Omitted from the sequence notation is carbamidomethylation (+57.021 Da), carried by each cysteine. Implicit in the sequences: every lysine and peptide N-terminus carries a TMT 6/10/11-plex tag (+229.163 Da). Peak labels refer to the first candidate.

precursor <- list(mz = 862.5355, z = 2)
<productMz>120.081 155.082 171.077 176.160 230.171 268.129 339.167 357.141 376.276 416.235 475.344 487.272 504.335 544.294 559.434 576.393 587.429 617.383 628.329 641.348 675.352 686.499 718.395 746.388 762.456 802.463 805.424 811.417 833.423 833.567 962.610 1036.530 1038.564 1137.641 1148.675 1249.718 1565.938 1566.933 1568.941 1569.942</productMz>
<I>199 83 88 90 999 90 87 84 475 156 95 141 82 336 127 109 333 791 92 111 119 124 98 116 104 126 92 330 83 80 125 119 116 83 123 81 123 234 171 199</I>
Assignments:
376.276 → y1
475.344 → y2
576.393 → y3
762.456 → y5
1038.564 → y7
1137.641 → y8
587.429 → b1
686.499 → b2
833.567 → b3
962.610 → b4
1148.675 → b6
1249.718 → b7
559.434 → a1
120.081 → imm(F)
230.171 → intact tag
Top candidate: KVFEGETVK [confident, 99%]
Chemical formula: C71[13C]12H137N14[15N]3O21 | Mass error: +4.4 ppm | Explained intensity: 44% | Bond coverage: 7 of 8 | Taxon: Mus musculus | Precursor neutral mass: 1723.056 Da

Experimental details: Derived from Mus musculus. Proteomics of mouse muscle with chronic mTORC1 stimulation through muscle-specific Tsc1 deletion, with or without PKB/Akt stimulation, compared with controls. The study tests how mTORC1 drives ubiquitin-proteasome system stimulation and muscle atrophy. Sample details: material: skeletal muscle. Peptides were generated by digestion with trypsin. Instrument of acquisition: Q Exactive HF.